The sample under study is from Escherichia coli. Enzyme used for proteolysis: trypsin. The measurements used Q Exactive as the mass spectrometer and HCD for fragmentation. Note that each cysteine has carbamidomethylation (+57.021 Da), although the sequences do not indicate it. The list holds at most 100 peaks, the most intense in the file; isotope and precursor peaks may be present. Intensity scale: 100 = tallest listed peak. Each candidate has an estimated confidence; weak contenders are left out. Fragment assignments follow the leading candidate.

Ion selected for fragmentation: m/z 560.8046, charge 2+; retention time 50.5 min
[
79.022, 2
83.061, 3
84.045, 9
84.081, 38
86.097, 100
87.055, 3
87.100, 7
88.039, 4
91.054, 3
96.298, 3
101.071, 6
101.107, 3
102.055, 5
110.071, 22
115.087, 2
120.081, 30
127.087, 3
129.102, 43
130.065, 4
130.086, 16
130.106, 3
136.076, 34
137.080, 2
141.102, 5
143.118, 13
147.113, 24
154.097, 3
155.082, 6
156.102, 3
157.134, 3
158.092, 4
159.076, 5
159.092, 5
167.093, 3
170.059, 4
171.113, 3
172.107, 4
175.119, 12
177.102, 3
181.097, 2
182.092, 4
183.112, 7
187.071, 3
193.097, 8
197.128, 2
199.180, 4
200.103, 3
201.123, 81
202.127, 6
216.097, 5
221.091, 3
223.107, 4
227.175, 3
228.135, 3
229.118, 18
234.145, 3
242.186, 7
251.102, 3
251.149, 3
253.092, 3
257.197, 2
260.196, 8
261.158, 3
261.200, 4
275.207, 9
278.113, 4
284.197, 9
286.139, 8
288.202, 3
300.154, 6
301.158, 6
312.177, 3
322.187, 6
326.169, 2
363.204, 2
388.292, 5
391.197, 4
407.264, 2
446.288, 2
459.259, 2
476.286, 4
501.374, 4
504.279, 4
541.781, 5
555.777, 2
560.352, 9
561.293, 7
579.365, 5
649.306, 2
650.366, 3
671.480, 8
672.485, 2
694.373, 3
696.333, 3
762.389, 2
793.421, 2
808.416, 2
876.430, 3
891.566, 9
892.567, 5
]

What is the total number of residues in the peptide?
Its length is 10 residues.

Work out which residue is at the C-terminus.
The residue is lysine (K).

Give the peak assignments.
86.097,L/I immonium
129.102,y1-H2O+
84.081,K-NH3 immonium
120.081,F immonium
147.113,y1+
130.086,y1-NH3+
84.045,Q-NH3 immonium
260.196,y2+
87.100,L/I immonium M+1
242.186,y2-H2O+
101.071,a1+
172.107,a2+
182.092,b2-H2O+
88.039,D immonium
504.279,y4-H2O+
87.055,N immonium
312.177,y5++
696.333,b7-H2O+
694.373,y6+
200.103,b2+
101.107,K immonium
130.106,y1-H2O+ M+1
808.416,y7+
407.264,y3+

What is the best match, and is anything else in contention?
#1 QALNATDFLK (0.99)

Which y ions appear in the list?
y1, y2, y3, y5, y6 and y7.

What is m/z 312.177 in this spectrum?
The peak at m/z 312.177 comes from y5++, that is, the last 5 residues (TDFLK), charge 2+.

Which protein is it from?
Exopolyphosphatase (ppx, P0AFL8), residues 94 to 103.